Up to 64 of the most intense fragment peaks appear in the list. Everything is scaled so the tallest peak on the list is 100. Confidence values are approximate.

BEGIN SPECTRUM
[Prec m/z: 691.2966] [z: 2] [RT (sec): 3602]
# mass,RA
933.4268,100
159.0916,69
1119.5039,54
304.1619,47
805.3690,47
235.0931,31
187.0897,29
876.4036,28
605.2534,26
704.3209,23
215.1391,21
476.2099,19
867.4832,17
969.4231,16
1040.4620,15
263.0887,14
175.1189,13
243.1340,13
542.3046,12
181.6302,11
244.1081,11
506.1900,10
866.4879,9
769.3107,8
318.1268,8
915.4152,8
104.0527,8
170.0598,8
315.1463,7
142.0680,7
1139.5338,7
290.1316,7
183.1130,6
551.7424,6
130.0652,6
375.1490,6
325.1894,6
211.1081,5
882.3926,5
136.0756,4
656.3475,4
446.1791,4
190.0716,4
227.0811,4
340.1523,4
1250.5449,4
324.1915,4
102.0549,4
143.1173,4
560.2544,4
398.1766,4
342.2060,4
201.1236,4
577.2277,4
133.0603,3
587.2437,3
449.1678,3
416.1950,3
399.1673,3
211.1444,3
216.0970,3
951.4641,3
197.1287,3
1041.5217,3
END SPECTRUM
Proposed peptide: MMWGATVEGDER [confident]
Formula: C57H88N16O20S2; Calculated monoisotopic mass: 1380.5802 Da; Matched intensity: 69%; Cleavages seen: 10 of 11; Neutral mass: 1380.579 Da; Residues the ladder does not order: G9-D10
Fragment annotation: 933.4268 is y9 | 159.0916 is Imm-W | 1119.5039 is y10 | 304.1619 is y2 | 805.3690 is y7 | 235.0931 is a2 | 876.4036 is y8 | 605.2534 is y5 | 704.3209 is y6 | 476.2099 is y4 | 263.0887 is b2 | 175.1189 is y1 | 244.1081 is internal-WG | 506.1900 is b4 | 318.1268 is internal-MW | 915.4152 is y9-H2O | 104.0527 is Imm-M | 315.1463 is internal-WGA | 290.1316 is internal-MW-CO | 183.1130 is internal-TV-H2O | 551.7424 is y10-NH3²⁺ | 375.1490 is internal-MWG | 1250.5449 is y11 | 102.0549 is Imm-E | 560.2544 is y10²⁺ | 201.1236 is internal-TV | 577.2277 is b5 | 587.2437 is y5-H2O | 449.1678 is b3 | 416.1950 is internal-WGAT

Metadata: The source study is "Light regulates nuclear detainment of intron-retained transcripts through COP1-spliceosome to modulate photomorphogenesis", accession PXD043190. Biological source: Arabidopsis thaliana. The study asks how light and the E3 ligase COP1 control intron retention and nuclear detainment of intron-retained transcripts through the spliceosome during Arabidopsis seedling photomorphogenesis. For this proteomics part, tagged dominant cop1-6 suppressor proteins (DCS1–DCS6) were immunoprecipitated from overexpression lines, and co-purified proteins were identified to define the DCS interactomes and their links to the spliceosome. Sample details: genotype: DCS3 overexpression (HA tag); treatment: immunoprecipitation bait DCS3 (HA tag). Protease used: trypsin. MS/MS on Orbitrap Fusion, fragmentation by HCD.